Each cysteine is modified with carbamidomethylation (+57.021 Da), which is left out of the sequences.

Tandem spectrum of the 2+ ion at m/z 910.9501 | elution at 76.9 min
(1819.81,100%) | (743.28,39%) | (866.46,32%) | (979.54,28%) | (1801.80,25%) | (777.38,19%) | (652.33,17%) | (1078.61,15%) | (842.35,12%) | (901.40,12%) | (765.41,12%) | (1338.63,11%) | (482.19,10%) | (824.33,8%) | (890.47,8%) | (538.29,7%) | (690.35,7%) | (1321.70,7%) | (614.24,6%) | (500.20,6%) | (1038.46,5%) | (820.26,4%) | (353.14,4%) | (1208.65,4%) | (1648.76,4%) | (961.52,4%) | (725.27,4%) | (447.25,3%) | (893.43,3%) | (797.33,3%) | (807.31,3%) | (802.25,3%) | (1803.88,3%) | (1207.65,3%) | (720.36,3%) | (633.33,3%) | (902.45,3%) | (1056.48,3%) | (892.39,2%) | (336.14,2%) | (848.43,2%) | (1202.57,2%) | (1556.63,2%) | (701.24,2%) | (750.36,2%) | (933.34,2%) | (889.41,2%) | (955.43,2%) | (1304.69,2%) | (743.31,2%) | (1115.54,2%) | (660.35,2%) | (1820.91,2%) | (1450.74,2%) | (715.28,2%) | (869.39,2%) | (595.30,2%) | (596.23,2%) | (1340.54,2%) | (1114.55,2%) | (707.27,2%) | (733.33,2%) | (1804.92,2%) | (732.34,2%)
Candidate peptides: {"(pyro)-QGTTENEVLTLNYDIK": "very strong"}
Elemental formula: C79H125N19O30
Precursor mass error: +0.9 ppm
Backbone bonds with an ion: 9 of 15
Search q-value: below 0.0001
Measured neutral mass: 1819.886 Da
Fragment ions:
* 353.14 = b4-H2O
* 482.19 = b5-H2O
* 500.20 = b5
* 538.29 = y4
* 596.23 = b6-H2O
* 614.24 = b6
* 652.33 = y5
* 725.27 = b7-H2O
* 743.28 = b7
* 765.41 = y6
* 842.35 = b8
* 866.46 = y7
* 955.43 = b9
* 961.52 = y8-H2O
* 979.54 = y8
* 1038.46 = b10-H2O
* 1056.48 = b10
* 1078.61 = y9
* 1207.65 = y10
* 1208.65 = y10 13C
* 1321.70 = y11
* 1450.74 = y12

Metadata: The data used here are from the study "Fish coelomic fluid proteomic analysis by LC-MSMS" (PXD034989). Enzyme used for proteolysis: trypsin. Acquisition instrument: timsTOF Pro.